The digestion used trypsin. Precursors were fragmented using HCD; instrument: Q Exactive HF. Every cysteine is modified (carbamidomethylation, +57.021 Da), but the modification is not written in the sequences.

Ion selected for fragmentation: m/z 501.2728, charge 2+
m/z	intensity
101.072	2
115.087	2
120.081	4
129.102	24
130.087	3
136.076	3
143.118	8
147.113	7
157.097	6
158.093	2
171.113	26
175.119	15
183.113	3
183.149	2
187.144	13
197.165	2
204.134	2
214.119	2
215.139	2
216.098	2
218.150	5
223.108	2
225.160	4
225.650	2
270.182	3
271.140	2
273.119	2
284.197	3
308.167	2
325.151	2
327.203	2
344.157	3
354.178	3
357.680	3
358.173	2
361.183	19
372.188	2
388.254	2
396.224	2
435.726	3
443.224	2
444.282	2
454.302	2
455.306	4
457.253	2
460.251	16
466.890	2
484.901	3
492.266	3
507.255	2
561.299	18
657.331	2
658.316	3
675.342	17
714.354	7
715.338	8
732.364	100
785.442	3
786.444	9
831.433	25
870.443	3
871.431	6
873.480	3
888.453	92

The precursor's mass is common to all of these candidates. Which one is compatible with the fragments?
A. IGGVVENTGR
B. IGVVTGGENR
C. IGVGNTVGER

Option C: IGVGNTVGER.

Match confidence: 0.99
Peak annotations: 175.119 -> y1; 361.183 -> y3; 460.251 -> y4; 561.299 -> y5; 675.342 -> y6; 732.364 -> y7; 831.433 -> y8; 888.453 -> y9; 171.113 -> b2; 270.182 -> b3; 327.203 -> b4; 158.093 -> y1-17; 344.157 -> y3-17; 443.224 -> y4-17; 657.331 -> y6-18; 658.316 -> y6-17; 714.354 -> y7-18; 715.338 -> y7-17; 357.680 -> y7-18^2+; 358.173 -> y7-17^2+; 870.443 -> y9-18; 871.431 -> y9-17; 435.726 -> y9-18^2+; 143.118 -> a2; 492.266 -> precursor-18^2+; 129.102 -> internal GV-28; 157.097 -> internal GV; 214.119 -> internal GVG; 216.098 -> internal NT; 271.140 -> internal VGN; 273.119 -> internal GNT; 372.188 -> internal VGNT